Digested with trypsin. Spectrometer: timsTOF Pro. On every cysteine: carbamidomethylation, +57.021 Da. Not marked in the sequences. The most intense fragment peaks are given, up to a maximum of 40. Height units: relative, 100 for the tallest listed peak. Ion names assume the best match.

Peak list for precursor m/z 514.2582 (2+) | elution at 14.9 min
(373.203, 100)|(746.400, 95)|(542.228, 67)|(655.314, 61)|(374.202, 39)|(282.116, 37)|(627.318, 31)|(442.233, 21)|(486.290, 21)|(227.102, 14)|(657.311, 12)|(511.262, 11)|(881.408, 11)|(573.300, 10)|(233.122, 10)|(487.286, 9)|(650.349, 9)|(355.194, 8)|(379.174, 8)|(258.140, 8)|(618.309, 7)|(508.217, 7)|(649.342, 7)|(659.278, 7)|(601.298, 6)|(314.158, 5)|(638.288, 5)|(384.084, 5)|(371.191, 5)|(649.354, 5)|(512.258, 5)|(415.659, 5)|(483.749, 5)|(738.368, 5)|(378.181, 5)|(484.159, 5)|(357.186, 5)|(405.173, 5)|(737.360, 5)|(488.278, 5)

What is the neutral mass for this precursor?
Mass (neutral) 1026.502 Da, computed as (m/z − 1.00728) × 2.

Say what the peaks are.
373.203 y3, 486.290 y4, 649.354 y5, 746.400 y6, 442.233 y7(2+), 282.116 b3, 379.174 b4, 542.228 b5, 655.314 b6, 881.408 b8, 258.140 y2-H2O, 355.194 y3-H2O, 627.318 a6, 227.102 internal PE, 374.202 internal PYL, 511.262 internal HPYL

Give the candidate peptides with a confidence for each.
SGHPYLPEK
How sure: almost certain
Also possible: -